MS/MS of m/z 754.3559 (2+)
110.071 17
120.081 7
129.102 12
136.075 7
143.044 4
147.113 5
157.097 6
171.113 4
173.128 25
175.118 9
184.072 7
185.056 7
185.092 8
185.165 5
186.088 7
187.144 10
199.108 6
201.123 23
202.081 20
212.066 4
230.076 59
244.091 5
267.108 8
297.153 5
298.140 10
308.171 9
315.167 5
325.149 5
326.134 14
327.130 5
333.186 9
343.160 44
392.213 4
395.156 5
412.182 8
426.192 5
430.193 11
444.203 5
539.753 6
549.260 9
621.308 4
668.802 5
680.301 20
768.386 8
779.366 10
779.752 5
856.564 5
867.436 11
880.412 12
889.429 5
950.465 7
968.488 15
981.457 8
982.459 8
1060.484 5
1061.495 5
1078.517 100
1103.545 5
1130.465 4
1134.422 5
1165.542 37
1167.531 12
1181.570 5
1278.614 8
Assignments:
175.118 → y1
333.186 → y3
549.260 → y5
680.301 → y6
779.366 → y7
880.412 → y8
981.457 → y9
1078.517 → y10
539.753 → y10++
1165.542 → y11
1278.614 → y12
230.076 → b2
343.160 → b3
430.193 → b4
1061.495 → y10-NH3
212.066 → b2-H2O
325.149 → b3-H2O
326.134 → b3-NH3
412.182 → b4-H2O
202.081 → a2
315.167 → a3
157.097 → int SP-CO
171.113 → int PT-CO
173.128 → int LS-CO
185.092 → int SP
199.108 → int PT
201.123 → int LS
982.459 → y9 isotope
Peptide candidates:
#1 NDLSPTTVMSEGTR	99%
Modifications: none
Monoisotopic mass: 1506.6984 Da
Cleavages seen: 10 of 13
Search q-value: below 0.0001
Species: Canis lupus
Neutral mass: 1506.697 Da
Order not shown by the fragments: N1-D2, S10-E11, G12-T13

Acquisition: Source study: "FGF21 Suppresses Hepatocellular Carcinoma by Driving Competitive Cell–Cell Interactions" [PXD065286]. The material is from Canis lupus familiaris. Conditions of this sample: strain: MDCK; material: cells; genotype: FLAG-tagged ASK1 stable expression with tetracycline-inducible Scrib shRNA; extract: biotin switch, anti-FLAG immunoprecipitation of ASK1, trypsin digest. Protein digestion was performed with trypsin. Measurements were performed with Q Exactive as the instrument.